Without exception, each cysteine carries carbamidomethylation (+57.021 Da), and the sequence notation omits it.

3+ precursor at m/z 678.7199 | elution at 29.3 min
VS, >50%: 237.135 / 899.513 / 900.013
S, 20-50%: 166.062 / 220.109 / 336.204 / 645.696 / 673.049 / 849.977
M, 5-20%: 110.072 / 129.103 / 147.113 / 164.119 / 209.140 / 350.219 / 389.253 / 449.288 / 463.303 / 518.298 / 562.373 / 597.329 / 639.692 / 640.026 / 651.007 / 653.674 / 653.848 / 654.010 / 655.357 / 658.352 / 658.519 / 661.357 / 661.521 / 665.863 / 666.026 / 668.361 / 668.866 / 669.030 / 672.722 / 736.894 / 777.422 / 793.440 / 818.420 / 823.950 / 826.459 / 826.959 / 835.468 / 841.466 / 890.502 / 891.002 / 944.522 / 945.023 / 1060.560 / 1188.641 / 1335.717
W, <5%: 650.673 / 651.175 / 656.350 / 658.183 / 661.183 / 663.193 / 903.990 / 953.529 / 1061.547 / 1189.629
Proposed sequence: VHVILHFKNKYHENKK, 0.99
Modifications: none | Chemical formula: C95H148N28O22 | Calculated mass: 2033.1323 Da | Explained intensity: 70% | Cleavages seen: 13 of 15 | From protein: Calreticulin-3 (CALR3, Q96L12) | Residues: 144-159 | Organism: Homo sapiens | Order not shown by the fragments: N9-K10, N14-K15
Peak annotations:
| m/z | ion |
|---|---|
| 110.072 | H immonium |
| 129.103 | y1-H2O |
| 147.113 | y1 |
| 209.140 | a2 |
| 237.135 | b2 |
| 336.204 | b3 |
| 350.219 | b6^2 |
| 389.253 | y3 |
| 449.288 | b4 |
| 463.303 | int. HVIL |
| 518.298 | y4 |
| 562.373 | b5 |
| 645.696 | y15^3 |
| 655.357 | y5 |
| 668.361 | y10^2 |
| 668.866 | y10^2 iso1 |
| 672.722 | p-H2O^3 |
| 673.049 | p-NH3^3 |
| 736.894 | y11^2 |
| 793.440 | y12^2 |
| 818.420 | y6 |
| 841.466 | y13-NH3^2 |
| 849.977 | y13^2 |
| 890.502 | y14-H2O^2 |
| 891.002 | y14-NH3^2 |
| 899.513 | y14^2 |
| 900.013 | y14^2 iso1 |
| 944.522 | b15^2 |
| 945.023 | b15^2 iso1 |
| 1060.560 | y8 |
| 1188.641 | y9 |
| 1335.717 | y10 |

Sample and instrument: The sample was sourced from Homo sapiens. Protease used: trypsin. The experiment used HCD for fragmentation.